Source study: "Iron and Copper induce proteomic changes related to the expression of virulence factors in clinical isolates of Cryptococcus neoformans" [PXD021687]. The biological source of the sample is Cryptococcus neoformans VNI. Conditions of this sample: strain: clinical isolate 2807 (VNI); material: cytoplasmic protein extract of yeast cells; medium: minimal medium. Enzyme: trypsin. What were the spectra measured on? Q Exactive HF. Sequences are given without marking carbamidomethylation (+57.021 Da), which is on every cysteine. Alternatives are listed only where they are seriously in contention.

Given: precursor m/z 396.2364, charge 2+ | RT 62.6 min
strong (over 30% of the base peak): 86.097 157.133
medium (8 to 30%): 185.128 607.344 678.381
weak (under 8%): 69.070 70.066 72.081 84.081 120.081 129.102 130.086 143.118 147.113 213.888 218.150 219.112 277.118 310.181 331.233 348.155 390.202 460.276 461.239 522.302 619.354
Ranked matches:
  IAFELAK	almost certain
Mods: none
Elemental formula: C38H62N8O10
Monoisotopic mass: 790.4589 Da
Bonds covered: 6 of 6
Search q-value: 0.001
From protein: ATP-dependent (S)-NAD(P)H-hydrate dehydratase (CNAG_05097, J9VIT7)
Protein positions: 126-132
Species: Cryptococcus neoformans
Neutral mass: 790.458 Da
Order not shown by the fragments: none
Peak labels:
immonium K-NH3	84.08
immonium L/I	86.10
immonium F	120.08
y1-H2O	129.10
y1-NH3	130.09
y1	147.11
a2	157.13
b2	185.13
y2	218.15
int(AF)	219.11
int(FE)	277.12
y3	331.23
int(AFE)	348.16
int(FEL)	390.20
y4	460.28
b4	461.24
y5	607.34
y6	678.38